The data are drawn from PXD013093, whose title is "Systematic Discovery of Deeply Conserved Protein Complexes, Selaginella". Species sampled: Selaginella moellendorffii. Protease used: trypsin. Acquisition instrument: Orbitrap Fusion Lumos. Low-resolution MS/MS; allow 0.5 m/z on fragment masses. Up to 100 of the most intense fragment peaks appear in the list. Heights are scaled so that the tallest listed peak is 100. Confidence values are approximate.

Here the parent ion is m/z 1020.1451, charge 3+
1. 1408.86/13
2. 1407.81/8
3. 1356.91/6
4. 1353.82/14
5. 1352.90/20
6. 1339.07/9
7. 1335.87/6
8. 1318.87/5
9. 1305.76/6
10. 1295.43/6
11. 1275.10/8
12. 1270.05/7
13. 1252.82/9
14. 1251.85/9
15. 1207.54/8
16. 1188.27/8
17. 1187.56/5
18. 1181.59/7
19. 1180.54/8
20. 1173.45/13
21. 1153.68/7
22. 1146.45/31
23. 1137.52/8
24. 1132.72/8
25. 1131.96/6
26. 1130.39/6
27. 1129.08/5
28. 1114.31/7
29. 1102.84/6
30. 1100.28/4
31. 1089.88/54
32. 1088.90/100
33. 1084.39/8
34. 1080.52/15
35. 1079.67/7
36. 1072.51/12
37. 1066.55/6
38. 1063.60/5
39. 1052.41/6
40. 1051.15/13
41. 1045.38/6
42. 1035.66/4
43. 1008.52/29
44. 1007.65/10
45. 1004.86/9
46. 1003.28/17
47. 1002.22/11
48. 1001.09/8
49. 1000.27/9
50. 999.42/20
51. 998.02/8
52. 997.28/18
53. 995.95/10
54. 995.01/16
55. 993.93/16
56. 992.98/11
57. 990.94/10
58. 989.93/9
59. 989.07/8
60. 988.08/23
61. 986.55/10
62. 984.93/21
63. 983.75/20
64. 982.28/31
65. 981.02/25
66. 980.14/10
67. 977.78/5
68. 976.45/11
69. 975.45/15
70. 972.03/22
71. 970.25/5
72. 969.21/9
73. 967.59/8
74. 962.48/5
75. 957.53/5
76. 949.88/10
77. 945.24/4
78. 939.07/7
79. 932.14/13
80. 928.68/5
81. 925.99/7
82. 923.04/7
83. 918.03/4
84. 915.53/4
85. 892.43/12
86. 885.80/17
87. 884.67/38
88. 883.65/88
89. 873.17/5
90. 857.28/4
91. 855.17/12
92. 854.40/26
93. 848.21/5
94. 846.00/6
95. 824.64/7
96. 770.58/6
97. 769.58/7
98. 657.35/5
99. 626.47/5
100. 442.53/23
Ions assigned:
y8	883.65
y8^2	442.53
y11	1153.68
y17^2	854.40
b11	1180.54
b12	1251.85
b13	1352.90
b20^2	982.28
b22^2	1088.90
b10-NH3	1035.66
a9	967.59
y8 isotope	884.67
b11 isotope	1181.59
b12 isotope	1252.82
Assignment: QQQQGQAPEGQATPANAAEGNVPPEADQAR (good)
Elemental formula: C124H196N42O49 | Theoretical neutral mass: 3057.4136 Da | Bond coverage: 6 of 29 | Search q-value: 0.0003 | Protein's organism: Selaginella moellendorffii | Precursor neutral mass: 3057.413 Da | Order not fixed by the main ion series: Q1-Q11, P14-E19, N21-V22, P23-R30